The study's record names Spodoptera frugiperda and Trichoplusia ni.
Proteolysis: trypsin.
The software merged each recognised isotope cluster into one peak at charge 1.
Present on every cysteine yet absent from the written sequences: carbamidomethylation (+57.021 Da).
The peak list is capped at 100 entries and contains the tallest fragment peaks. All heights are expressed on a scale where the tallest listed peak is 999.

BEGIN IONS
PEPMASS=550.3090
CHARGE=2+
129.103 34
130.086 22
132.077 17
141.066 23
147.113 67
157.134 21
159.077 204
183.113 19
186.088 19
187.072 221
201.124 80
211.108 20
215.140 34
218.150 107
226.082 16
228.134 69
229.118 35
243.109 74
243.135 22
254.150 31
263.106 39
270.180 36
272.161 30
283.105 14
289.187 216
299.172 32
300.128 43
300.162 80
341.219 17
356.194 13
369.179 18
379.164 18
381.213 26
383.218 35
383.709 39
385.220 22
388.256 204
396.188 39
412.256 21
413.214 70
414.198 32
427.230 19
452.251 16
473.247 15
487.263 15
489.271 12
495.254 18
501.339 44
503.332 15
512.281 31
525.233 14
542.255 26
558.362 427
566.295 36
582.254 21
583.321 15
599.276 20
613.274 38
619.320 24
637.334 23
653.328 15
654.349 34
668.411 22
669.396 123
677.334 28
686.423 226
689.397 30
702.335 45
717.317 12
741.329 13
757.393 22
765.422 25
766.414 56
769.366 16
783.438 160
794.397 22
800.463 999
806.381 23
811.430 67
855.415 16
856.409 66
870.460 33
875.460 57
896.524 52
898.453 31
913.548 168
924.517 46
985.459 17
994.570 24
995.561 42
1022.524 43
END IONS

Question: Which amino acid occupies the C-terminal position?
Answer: K, that is, lysine.

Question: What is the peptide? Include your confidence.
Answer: DAINQGIVAAK
Match probability: 0.99
Could also be: -

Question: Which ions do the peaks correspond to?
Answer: 129.103 -> y1-H2O, 130.086 -> y1-NH3, 147.113 -> y1, 159.077 -> a2, 186.088 -> int. QG, 187.072 -> b2, 201.124 -> y2-NH3, 218.150 -> y2, 228.134 -> int. IN, 243.109 -> int. NQ, 270.180 -> int. GIV, 272.161 -> a3, 289.187 -> y3, 299.172 -> int. AIN, 300.128 -> int. NQG, 341.219 -> int. GIVA, 356.194 -> int. INQ, 388.256 -> y4, 396.188 -> b4-H2O, 413.214 -> int. INQG, 414.198 -> b4, 427.230 -> int. AINQ, 501.339 -> y5, 525.233 -> b5-NH3, 542.255 -> b5, 558.362 -> y6, 582.254 -> b6-NH3, 599.276 -> b6, 669.396 -> y7-NH3, 686.423 -> y7, 783.438 -> y8-NH3, 794.397 -> b8-NH3, 800.463 -> y8, 811.430 -> b8, 896.524 -> y9-NH3, 913.548 -> y9

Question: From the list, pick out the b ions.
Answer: b2, b4, b5, b6 and b8.

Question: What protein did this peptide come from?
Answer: Ribosomal RNA-processing protein 42 (LOC113496362, A0A7E5VSS3, Trichoplusia ni), residues 268 to 278.